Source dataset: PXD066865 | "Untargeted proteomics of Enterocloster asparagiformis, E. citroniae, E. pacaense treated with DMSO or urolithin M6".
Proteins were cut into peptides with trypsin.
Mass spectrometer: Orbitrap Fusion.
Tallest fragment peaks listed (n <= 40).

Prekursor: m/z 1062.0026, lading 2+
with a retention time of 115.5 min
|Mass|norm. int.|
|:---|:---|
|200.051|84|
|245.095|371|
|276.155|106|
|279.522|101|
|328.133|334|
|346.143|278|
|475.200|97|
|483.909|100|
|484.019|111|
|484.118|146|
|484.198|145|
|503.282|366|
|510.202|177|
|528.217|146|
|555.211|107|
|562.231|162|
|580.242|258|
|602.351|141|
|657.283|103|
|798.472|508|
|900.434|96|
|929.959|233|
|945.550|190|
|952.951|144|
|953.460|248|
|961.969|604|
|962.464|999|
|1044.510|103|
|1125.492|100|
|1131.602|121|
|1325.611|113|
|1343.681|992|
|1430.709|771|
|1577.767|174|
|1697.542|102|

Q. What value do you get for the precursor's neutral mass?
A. 2121.991 Da; that is (m/z − 1.00728) times 2.

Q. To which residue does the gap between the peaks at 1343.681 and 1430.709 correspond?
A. Observed 87.028, residue mass 87.032, matched to serine (S).

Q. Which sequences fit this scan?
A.
* EAPM[+15.9949]TFSPDGEFPVVNIEK, 99%

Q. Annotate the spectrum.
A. 276.155 -> y2 | 503.282 -> y4 | 602.351 -> y5 | 798.472 -> y7 | 945.550 -> y8 | 1131.602 -> y10 | 1343.681 -> y12 | 1430.709 -> y13 | 1577.767 -> y14 | 961.969 -> y17++ | 929.959 -> y17-CH4SO++ | 952.951 -> y17-H2O++ | 953.460 -> y17-NH3++ | 528.217 -> b5-H2O | 245.095 -> int(PM[+15.9949]) | 328.133 -> int(PM[+15.9949]T-H2O) | 346.143 -> int(PM[+15.9949]T) | 580.242 -> int(PM[+15.9949]TFS) | 962.464 -> y17++ isotope

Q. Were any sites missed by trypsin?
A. Zero.

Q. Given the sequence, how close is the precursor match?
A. Referenced to the computed m/z of 1062.0037, the error is -1.0 ppm.

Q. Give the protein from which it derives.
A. Putative dipeptidase (CLOSTASPAR_03658, C0D318, [Clostridium] asparagiforme), residues 168 to 186.

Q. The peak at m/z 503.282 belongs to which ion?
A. m/z 503.282 represents y4, namely the last 4 residues (NIEK), charge 1+.